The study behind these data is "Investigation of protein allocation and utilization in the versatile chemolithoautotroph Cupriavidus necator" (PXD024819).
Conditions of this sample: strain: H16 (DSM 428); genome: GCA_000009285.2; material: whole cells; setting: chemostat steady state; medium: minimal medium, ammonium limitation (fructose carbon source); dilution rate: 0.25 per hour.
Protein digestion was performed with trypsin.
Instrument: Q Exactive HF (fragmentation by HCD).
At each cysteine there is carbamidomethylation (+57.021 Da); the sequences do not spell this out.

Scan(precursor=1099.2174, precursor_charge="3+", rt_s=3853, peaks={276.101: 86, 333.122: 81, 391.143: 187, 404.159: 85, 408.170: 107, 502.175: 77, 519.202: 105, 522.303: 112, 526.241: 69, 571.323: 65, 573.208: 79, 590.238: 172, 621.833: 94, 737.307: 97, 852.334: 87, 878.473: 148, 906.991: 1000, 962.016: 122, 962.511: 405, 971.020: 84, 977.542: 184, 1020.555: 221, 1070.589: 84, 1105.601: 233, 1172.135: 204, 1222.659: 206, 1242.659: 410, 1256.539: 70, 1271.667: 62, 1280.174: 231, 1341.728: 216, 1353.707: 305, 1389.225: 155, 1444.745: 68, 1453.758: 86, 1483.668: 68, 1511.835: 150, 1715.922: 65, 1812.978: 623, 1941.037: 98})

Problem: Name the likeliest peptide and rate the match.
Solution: WGM[Oxidation]QAFDTFGVVQPGFGIVHQVNLEYLAR
Match confidence: 0.99

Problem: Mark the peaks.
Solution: 276.10 [M[Oxidation]Q internal], 333.12 [GM[Oxidation]Q internal], 391.14 [b3], 404.16 [GM[Oxidation]QA internal], 502.18 [b4-NH3], 519.20 [b4], 522.30 [y4], 526.24 [b5-CH4SO], 571.32 [PGFGIV internal], 573.21 [b5-NH3], 590.24 [b5], 621.83 [y10^2+], 737.31 [b6], 852.33 [b7], 878.47 [y7], 906.99 [y16^2+], 962.02 [y17-H2O^2+], 962.51 [y17-NH3^2+], 971.02 [y17^2+], 977.54 [y8], 1020.56 [y18^2+], 1105.60 [y9], 1172.14 [y21^2+], 1222.66 [y22^2+], 1242.66 [y10], 1256.54 [b11], 1271.67 [y23-NH3^2+], 1280.17 [y23^2+], 1341.73 [y11], 1353.71 [y24^2+], 1389.23 [y25^2+], 1444.75 [y26-NH3^2+], 1483.67 [b13], 1511.84 [y13], 1715.92 [y15], 1812.98 [y16], 1941.04 [y17]

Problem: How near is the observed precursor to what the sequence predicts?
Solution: The calculated m/z is 1099.2168, so the error is +0.6 ppm.

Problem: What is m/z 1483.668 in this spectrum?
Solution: m/z 1483.668 = b13; the first 13 residues (WGMQAFDTFGVVQ), charge 1+.

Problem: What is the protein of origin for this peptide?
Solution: Aconitate hydratase (acnA, Q0K8F1), residues 163 to 191.

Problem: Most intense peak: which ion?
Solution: The signal at m/z 906.991 corresponds to y16^2+, namely the last 16 residues (PGFGIVHQVNLEYLAR), charge 2+.